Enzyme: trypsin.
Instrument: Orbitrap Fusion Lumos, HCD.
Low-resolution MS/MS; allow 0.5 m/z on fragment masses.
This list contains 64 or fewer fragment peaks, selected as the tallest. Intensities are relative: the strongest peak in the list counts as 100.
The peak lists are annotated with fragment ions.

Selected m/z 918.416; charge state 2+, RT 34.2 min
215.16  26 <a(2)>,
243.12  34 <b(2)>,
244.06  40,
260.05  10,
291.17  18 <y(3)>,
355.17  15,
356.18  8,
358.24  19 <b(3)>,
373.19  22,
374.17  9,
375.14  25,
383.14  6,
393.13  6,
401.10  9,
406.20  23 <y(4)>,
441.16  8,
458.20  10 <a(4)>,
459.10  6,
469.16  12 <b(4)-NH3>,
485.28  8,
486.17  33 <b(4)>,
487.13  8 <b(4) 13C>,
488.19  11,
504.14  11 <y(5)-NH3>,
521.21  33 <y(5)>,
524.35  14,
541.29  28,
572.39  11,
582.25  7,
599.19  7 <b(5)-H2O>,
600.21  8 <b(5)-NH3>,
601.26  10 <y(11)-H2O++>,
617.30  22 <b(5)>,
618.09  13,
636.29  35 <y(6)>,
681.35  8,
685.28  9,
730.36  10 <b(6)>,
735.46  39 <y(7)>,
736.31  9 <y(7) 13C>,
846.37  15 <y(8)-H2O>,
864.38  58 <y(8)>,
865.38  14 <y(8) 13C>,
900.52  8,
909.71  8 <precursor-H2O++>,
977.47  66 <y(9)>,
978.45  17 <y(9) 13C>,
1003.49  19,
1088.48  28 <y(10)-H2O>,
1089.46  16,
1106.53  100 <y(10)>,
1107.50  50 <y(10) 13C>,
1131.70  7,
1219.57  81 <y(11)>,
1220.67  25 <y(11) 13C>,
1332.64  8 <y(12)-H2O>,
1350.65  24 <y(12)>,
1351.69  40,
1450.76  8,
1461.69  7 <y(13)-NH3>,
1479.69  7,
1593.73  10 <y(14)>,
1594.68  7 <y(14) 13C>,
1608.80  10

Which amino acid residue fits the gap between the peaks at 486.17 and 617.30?
For a gap of 131.13, the match is methionine (M), with residue mass 131.04.

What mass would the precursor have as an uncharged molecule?
1834.817 Da, from (m/z − 1.00728) × 2.

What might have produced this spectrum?
LEDQMIEIEVDDDGSK 0.99

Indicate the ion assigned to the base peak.
At m/z 1106.53: y(10), corresponding to the last 10 residues (EIEVDDDGSK), charge 1+.

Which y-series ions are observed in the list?
y3, y4, y5, y6, y7, y8, y9, y10, y11, y12 and y14.